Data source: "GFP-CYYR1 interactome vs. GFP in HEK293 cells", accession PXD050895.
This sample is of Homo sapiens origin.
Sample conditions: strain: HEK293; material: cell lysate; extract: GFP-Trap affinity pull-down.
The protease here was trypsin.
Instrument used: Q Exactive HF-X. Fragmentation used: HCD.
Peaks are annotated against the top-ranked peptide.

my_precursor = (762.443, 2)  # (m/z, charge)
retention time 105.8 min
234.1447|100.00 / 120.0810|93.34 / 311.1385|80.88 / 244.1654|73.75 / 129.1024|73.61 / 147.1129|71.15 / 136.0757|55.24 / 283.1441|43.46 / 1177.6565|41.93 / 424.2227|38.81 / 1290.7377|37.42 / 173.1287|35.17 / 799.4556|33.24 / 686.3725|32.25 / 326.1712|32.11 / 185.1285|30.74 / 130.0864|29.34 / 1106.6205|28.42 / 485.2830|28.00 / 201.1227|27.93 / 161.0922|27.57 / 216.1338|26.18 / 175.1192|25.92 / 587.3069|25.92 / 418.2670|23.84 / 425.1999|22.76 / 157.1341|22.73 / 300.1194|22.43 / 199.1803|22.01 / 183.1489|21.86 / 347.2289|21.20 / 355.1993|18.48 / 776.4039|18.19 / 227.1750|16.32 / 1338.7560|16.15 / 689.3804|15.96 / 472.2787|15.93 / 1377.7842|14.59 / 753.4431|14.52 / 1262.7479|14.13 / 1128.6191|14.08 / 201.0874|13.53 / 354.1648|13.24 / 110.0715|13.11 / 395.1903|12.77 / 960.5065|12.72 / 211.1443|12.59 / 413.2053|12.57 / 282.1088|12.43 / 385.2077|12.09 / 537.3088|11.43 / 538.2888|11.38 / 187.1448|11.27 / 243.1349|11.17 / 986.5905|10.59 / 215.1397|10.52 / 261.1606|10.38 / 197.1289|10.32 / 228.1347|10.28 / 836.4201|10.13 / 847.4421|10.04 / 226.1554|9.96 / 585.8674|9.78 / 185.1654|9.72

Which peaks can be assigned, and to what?
y1 = 147.1129, y2 = 234.1447, y3 = 347.2289, y4 = 418.2670, y9 = 986.5905, y11++ = 585.8674, b3 = 354.1648, b4 = 425.1999, b5 = 538.2888, b10 = 1106.6205, b11 = 1177.6565, b12 = 1290.7377, b13 = 1377.7842, b13++ = 689.3804, y1-H2O = 129.1024, y1-NH3 = 130.0864, y2-H2O = 216.1338, y9-NH3++ = 485.2830, a2 = 197.1289, a3 = 326.1712, a12 = 1262.7479, parent-H2O++ = 753.4431, int(IAEA) = 385.2077

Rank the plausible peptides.
- (-17.03)-QLEAIVRIAEALSK (firm)
Another precursor seems to contribute: YFILPDSLPLDTLLVDVEPK [z=3] - y2 = 244.1654, b2 = 311.1385, b3 = 424.2227, y4 = 472.2787, b4 = 537.3088, y5 = 587.3069, y6 = 686.3725, y7 = 799.4556, b7 = 836.4201, y10 = 1128.6191, y12 = 1338.7560